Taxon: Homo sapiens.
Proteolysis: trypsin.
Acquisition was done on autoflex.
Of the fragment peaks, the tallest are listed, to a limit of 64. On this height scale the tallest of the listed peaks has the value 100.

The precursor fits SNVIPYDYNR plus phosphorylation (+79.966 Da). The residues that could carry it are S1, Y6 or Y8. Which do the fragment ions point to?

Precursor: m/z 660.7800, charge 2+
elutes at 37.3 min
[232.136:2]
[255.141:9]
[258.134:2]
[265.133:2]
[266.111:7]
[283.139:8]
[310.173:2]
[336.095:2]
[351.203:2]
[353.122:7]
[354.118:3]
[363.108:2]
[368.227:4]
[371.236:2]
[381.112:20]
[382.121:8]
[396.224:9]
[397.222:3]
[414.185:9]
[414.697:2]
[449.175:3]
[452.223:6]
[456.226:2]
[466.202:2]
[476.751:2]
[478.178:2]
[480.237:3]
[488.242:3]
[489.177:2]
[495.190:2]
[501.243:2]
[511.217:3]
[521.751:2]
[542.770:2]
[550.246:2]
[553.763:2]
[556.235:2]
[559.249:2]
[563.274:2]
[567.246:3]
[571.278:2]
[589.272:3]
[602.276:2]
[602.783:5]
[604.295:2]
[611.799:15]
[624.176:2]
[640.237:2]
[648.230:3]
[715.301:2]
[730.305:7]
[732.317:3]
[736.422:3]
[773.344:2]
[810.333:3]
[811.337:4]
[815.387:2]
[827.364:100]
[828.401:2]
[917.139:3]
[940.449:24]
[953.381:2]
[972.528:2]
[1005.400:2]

Result: site S1, S(ph)NVIPYDYNR. Evidence: b3 at 381.112, y6 at 827.364 and y7 at 940.449. Fits S1. Does not fit Y6. The observation of b3 at 381.112, y6 at 827.364 and y7 at 940.449 is consistent with S1 and inconsistent with Y8.

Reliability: very high, 99%
Fragment annotation:
283.139: b3-H3PO4
353.122: a3
363.108: b3-H2O
381.112: b3
396.224: b4-H3PO4
414.185: y6^2
452.223: y3
567.246: y4
611.799: prec-H3PO4^2
730.305: y5
810.333: y6-NH3
827.364: y6
940.449: y7